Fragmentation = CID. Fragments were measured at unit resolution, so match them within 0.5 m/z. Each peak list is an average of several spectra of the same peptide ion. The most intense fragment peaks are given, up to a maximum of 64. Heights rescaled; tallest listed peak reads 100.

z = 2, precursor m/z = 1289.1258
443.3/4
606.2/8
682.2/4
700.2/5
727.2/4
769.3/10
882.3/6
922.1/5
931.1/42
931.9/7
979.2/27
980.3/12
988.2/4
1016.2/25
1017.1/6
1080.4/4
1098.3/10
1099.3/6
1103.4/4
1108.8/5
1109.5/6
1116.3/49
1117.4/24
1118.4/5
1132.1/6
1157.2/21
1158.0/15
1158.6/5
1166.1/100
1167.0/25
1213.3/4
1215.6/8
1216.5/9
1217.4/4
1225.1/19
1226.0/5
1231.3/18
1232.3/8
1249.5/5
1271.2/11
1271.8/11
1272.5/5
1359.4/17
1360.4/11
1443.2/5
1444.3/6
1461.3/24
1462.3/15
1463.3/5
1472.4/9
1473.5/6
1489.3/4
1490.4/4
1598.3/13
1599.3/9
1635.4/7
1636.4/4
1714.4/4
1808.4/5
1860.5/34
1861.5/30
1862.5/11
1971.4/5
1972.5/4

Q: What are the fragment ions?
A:
  606.2 y6
  769.3 y7
  979.2 y9
  1116.3 y10
  1231.3 y11
  1359.4 y12
  1472.4 y13
  1635.4 y14
  1860.5 y16
  931.1 y16++
  1016.2 y18++
  1080.4 y19++
  1108.8 y20++
  1166.1 y21++
  1461.3 b13
  1598.3 b14
  1808.4 b16
  1103.4 b19++
  1098.3 y10-H2O
  1213.3 y11-H2O
  1443.2 b13-H2O
  1444.3 b13-NH3
  980.3 y9 iso1
  1117.4 y10 iso1
  1232.3 y11 iso1
  1360.4 y12 iso1
  1462.3 b13 iso1
  1473.5 y13 iso1
  1599.3 b14 iso1
  1636.4 y14 iso1
  1861.5 y16 iso1

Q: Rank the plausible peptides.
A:
1. MDNGEGLPQYIKDHPIYYAGPAK, 99%

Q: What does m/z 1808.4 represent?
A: You are looking at b16 at m/z 1808.4, which corresponds to the first 16 residues (MDNGEGLPQYIKDHPI), charge 1+.

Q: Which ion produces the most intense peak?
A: m/z 1166.1 is labelled y21++, which refers to the last 21 residues (NGEGLPQYIKDHPIYYAGPAK), charge 2+.

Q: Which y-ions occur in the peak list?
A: y6, y7, y9, y10, y11, y12, y13, y14, y16, y18, y19, y20 and y21.

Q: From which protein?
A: Fumarate hydratase class I, aerobic (fumA, P0AC33), residues 404 to 426.